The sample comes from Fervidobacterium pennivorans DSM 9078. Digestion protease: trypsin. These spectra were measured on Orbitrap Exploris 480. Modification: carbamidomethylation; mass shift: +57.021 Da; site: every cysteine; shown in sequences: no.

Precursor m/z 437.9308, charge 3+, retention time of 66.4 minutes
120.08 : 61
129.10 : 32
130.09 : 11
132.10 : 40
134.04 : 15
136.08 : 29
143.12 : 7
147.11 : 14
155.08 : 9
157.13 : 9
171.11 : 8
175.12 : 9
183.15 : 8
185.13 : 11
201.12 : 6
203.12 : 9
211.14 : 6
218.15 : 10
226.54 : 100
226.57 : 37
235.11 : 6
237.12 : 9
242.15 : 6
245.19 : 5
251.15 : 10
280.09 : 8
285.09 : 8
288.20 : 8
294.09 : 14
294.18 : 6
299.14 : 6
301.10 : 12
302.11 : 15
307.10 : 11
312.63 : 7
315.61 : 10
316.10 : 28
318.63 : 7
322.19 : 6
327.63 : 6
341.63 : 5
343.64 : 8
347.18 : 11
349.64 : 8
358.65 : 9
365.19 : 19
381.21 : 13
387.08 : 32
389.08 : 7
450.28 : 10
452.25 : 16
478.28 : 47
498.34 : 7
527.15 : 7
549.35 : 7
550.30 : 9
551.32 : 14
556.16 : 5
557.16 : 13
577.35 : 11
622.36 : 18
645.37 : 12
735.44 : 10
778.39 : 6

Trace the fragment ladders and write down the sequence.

The precursor, m/z 437.9308 with charge state 3+, has neutral mass 1310.771 Da.

In the y series, reading runs from the C-terminus and begins at water plus a proton (19.018):
y1 147.11: +128.09 = K
y2 218.15: +71.04 = A
y3 381.21: +163.06 = Y
y4 452.25: +71.04 = A
y5 551.32: +99.07 = V
y6 622.36: +71.04 = A
y7 735.44: +113.08 = L/I
End of the y ladder to MH+: 576.34 = a gap that this step does not resolve

The b ions, taken from the N-terminus, build up from a proton (1.007):
b2 251.15: +250.14 = a gap that fits H + L/I (order open)
b3 365.19: +114.04 = N
b4 478.28: +113.09 = L/I
b5 577.35: +99.07 = V

These singly charged ions give only part of the sequence: (250.14 Da)NLVLAVAYAK. Any L could be I.

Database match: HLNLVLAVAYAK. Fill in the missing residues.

HL accounts for the 250.14 gap (calc. 250.143).
The whole peptide comes to 1310.771 Da, against 1310.771 measured.

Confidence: secure
Identified fragments: 147.11 (y1), 218.15 (y2), 381.21 (y3), 452.25 (y4), 551.32 (y5), 622.36 (y6), 735.44 (y7), 251.15 (b2), 365.19 (b3), 478.28 (b4), 577.35 (b5), 129.10 (y1-H2O), 130.09 (y1-NH3), 201.12 (y2-NH3), 347.18 (b3-H2O), 450.28 (a4), 549.35 (a5), 242.15 (internal AVA), 136.08 (Y immonium)